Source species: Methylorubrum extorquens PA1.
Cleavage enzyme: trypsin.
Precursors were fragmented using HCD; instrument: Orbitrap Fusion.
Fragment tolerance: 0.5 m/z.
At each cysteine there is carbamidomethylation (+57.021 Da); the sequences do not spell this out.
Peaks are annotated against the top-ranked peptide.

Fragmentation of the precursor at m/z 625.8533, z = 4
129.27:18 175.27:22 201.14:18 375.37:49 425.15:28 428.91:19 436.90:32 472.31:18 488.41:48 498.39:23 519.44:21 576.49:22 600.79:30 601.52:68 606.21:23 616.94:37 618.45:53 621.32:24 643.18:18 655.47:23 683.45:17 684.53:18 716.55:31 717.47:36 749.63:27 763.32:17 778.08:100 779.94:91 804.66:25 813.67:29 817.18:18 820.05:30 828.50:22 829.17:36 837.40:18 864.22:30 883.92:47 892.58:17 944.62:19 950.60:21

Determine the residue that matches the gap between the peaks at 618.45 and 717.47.
Peak-to-peak difference 99.02; matches valine (V), residue mass 99.07.

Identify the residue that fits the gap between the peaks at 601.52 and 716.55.
A gap of 115.03 fits aspartate (D), residue mass 115.03.

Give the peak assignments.
175.27 [y1 +R], 375.37 [y3 +AE], 488.41 [y4 +L], 601.52 [y5 +I], 716.55 [y6 +D], 643.18 [y11++], 749.63 [y13++ +NV], 778.08 [y14++ +G], 864.22 [y16++ +AT], 576.49 [y16+++], 892.58 [y17++ +G], 519.44 [b5], 618.45 [b6 +V], 717.47 [b7 +V], 779.94 [b16++], 950.60 [b19++ +ILD], 828.50 [y15++ or b9-NH3]

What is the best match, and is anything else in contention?
GYKVAVVGATGNVGREILDILAER
Reliability: confident

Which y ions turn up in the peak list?
y1, y3, y4, y5, y6, y11, y13, y14, y16 and y17.

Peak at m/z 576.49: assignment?
At m/z 576.49 the ion is y16+++, which denotes the last 16 residues (ATGNVGREILDILAER), charge 3+.